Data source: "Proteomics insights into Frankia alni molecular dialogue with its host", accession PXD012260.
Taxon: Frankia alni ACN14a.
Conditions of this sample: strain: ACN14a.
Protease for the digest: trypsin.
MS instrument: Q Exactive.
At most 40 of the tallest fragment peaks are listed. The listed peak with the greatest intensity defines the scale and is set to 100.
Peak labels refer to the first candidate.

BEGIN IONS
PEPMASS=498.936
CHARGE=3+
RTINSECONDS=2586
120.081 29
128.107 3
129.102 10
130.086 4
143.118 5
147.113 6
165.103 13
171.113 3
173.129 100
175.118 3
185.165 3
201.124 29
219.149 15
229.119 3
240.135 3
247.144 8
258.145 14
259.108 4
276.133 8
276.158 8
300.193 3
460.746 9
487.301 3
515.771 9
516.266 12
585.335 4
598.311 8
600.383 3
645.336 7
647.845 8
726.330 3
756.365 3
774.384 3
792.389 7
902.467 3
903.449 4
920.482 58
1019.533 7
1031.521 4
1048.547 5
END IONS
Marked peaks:
mz,ion
147.113,y1 +K
276.158,y2 +E
920.482,y7
460.746,y7 2+
1048.547,y8 +Q
598.311,y9 2+ +F
647.845,y10 2+ +V
201.124,b2 +SL
300.193,b3 +V
129.102,y1-H2O
130.086,y1-NH3
258.145,y2-H2O
902.467,y7-H2O
1031.521,y8-NH3
515.771,y8-H2O 2+
516.266,y8-NH3 2+
173.129,a2
219.149,int. VF-CO
229.119,int. LD
247.144,int. VF
276.133,int. FQ
645.336,int. PYRLD
774.384,int. PYRLDE
120.081,F immonium
Candidate sequences:
1) SLVFQPYRLDEK, probability 0.99
Modifications: none
Formula: C69H107N17O20
Share of listed intensity explained: 84%
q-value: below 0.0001
Protein's organism: Frankia alni
Order taken from the database: S1-L2, P6-D10